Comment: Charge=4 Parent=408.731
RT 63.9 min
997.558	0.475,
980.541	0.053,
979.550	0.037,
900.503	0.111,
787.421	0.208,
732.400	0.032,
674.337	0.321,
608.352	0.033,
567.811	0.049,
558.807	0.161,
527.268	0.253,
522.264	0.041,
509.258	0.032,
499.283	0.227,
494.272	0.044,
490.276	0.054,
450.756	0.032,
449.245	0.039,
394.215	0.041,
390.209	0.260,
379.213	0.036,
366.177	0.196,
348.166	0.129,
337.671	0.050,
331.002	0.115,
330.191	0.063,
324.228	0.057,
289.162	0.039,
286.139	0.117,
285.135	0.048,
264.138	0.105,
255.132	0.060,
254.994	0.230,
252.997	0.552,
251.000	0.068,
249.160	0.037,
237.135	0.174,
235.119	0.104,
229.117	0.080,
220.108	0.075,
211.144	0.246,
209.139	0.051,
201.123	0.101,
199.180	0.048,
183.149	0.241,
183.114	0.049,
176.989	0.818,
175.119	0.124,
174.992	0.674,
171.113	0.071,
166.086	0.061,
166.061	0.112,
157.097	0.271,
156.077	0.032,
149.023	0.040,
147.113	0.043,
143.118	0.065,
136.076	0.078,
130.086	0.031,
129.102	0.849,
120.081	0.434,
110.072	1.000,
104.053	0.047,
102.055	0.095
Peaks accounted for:
175.119 → y1 +R
289.162 → y2 +N
390.209 → y3 +T
527.268 → y4 +H
264.138 → y4^2
674.337 → y5 +F
337.671 → y5^2
787.421 → y6 +I
394.215 → y6^2
900.503 → y7 +L
450.756 → y7^2
997.558 → y8 +P
499.283 → y8^2
567.811 → y9^2 +H
171.113 → b2 +LG
732.400 → b7
509.258 → y4-H2O
255.132 → y4-H2O^2
979.550 → y8-H2O
490.276 → y8-H2O^2
558.807 → y9-H2O^2
143.118 → a2
129.102 → GV-CO internal
157.097 → GV internal
183.149 → PL-CO internal
201.123 → VE-CO internal
209.139 → VH-CO internal
211.144 → PL internal
229.117 → VE internal
235.119 → HP internal
237.135 → VH internal
285.135 → FH internal
286.139 → GVE internal
324.228 → PLI internal
348.166 → EVH-H2O internal
366.177 → EVH internal
608.352 → PLIFH internal
102.055 → imm(E)
110.072 → imm(H)
120.081 → imm(F)
Call: LGVEVHPLIFHTNR, 99%
Modified residues: none | Theoretical neutral mass: 1630.8944 Da | Cleavages seen: 10 of 13 | Organism: Drosophila melanogaster | Peptide ends: one end was not made by the enzyme | Residues the ladder does not order: L1-G2, V3-V5

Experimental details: The sample is from Drosophila melanogaster. The peptides come from proteins digested with trypsin. Data were collected with HCD fragmentation on Q Exactive.